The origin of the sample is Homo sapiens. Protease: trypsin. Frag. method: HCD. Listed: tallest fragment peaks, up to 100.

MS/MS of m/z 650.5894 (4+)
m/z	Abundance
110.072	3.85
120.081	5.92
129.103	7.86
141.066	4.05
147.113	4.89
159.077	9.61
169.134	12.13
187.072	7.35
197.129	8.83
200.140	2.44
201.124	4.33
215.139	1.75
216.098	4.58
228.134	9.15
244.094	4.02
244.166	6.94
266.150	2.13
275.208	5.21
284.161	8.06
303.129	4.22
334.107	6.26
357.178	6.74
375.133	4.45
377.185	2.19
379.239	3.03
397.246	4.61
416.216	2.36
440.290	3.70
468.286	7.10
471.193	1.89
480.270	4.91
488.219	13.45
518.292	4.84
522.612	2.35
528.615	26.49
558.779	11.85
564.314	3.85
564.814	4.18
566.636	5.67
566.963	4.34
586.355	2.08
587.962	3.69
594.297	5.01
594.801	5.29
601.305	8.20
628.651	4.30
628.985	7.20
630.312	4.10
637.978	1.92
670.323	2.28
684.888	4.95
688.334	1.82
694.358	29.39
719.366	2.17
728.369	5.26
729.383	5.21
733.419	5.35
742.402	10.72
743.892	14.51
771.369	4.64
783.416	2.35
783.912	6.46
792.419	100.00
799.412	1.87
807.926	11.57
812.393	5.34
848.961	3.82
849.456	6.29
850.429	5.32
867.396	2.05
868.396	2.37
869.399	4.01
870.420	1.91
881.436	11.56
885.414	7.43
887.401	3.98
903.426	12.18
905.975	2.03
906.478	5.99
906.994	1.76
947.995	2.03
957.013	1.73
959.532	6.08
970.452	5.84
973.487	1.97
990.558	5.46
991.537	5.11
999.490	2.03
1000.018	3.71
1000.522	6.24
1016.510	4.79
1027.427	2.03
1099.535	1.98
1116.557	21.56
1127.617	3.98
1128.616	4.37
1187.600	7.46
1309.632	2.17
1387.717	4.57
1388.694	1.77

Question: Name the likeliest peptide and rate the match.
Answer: INEMLSTNLPVSLAPEKEDNEKK
Confidence: almost certain, 99%

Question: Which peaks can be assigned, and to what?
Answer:
792.419,y14++
694.358,y12++
528.615,y14+++
1116.557,y9
743.892,y13++
488.219,b4
903.426,b8
169.134,internal PV-CO
558.779,y9++
228.134,b2
197.129,internal PV
601.305,b5
284.161,internal PVS
129.103,y1-H2O
1187.600,y10
885.414,b8-H2O
357.178,b3
783.912,y14-NH3++
849.456,y15++ iso1
1000.522,y18++ iso1
594.801,y10++ iso1
275.208,y2
594.297,y10++
147.113,y1
518.292,y4
1016.510,b9
771.369,b7-H2O
397.246,internal LPVS
216.098,internal TN
1387.717,y12
375.133,internal NEM
201.124,internal LS
303.129,internal STN
244.094,internal NE
848.961,y15++
1000.018,y18++
200.140,a2
416.216,internal LSTN
783.416,y14-H2O++
670.323,b6-H2O
266.150,internal PVS-H2O
947.995,y17-NH3++
905.975,y16++
999.490,b9-NH3
1099.535,y9-NH3
471.193,b4-NH3
688.334,b6

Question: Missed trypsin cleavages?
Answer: The peptide has 2, after K17 and K22.

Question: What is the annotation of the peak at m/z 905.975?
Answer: Peak m/z 905.975 -> y16++: the last 16 residues (NLPVSLAPEKEDNEKK), charge 2+.